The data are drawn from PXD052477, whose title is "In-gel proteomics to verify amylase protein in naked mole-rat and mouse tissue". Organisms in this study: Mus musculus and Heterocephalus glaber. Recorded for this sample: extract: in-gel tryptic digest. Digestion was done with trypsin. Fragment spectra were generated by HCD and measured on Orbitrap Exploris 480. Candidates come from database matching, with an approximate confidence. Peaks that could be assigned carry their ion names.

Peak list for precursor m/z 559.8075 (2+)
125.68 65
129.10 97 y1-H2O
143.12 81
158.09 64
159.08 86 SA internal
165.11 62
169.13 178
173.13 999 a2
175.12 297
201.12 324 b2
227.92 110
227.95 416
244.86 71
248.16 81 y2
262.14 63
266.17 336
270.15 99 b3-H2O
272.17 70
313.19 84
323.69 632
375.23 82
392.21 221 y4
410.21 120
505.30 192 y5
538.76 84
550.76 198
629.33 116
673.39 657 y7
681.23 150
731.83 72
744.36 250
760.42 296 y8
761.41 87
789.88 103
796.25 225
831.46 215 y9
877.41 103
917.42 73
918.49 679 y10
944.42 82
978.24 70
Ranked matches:
- SLSASPALGSTK	very high
PTMs: none; Molecular formula: C47H83N13O18; Theoretical neutral mass: 1117.5979 Da; Precursor error: +2.3 ppm; Cleavages seen: 7 of 11; Precursor neutral mass: 1117.600 Da; Residues whose order the peaks leave open: S1-L2, P6-A7, G9-S10, T11-K12